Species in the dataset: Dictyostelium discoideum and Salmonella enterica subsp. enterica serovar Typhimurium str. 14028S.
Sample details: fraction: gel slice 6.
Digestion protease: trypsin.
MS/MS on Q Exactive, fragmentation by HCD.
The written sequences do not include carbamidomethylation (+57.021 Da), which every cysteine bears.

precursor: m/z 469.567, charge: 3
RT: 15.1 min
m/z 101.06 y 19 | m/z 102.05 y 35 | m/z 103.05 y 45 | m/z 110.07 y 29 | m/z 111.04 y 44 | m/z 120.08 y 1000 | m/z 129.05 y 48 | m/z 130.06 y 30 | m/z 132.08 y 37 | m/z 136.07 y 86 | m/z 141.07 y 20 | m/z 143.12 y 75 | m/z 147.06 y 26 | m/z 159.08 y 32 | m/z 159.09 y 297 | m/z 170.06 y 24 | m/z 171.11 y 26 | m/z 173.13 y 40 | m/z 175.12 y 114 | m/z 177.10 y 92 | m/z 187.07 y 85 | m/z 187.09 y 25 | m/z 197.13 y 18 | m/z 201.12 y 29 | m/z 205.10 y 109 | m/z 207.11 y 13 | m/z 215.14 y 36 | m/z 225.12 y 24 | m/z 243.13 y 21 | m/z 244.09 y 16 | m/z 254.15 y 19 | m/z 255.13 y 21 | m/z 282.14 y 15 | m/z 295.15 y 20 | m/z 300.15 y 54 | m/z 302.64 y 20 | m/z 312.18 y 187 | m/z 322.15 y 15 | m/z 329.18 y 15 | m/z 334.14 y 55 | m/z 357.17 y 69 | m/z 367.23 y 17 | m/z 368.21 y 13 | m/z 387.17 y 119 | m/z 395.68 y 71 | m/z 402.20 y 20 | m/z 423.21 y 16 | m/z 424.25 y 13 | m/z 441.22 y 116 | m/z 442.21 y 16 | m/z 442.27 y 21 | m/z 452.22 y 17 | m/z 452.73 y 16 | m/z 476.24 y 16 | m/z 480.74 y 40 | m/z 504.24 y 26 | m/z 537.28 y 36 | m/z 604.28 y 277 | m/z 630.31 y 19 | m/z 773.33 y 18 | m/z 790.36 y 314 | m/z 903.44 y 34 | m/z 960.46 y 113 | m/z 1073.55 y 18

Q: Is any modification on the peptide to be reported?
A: None.

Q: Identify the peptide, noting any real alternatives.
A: FGELGIWYEHR 99%

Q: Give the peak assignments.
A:
m/z 102.05: Imm-E
m/z 110.07: Imm-H
m/z 120.08: Imm-F
m/z 136.07: Imm-Y
m/z 143.12: internal LG-CO
m/z 159.08: internal GE-CO
m/z 159.09: Imm-W
m/z 171.11: internal LG
m/z 175.12: y1+
m/z 177.10: a2+
m/z 187.07: internal GE
m/z 187.09: b2-H2O+
m/z 205.10: b2+
m/z 215.14: internal EL-CO
m/z 225.12: internal EL-H2O
m/z 243.13: internal EL
m/z 282.14: internal GEL-H2O
m/z 295.15: y2-NH3+
m/z 300.15: internal GEL
m/z 302.64: y4++
m/z 312.18: y2+
m/z 334.14: b3+
m/z 357.17: internal GELG
m/z 387.17: y5-NH3++
m/z 395.68: y5++
m/z 423.21: y3-H2O+
m/z 441.22: y3+
m/z 452.22: y6++
m/z 480.74: y7++
m/z 504.24: b5+
m/z 537.28: y8++
m/z 604.28: y4+
m/z 630.31: y10++
m/z 773.33: y5-NH3+
m/z 790.36: y5+
m/z 903.44: y6+
m/z 960.46: y7+
m/z 1073.55: y8+

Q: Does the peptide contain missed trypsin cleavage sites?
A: No site was missed.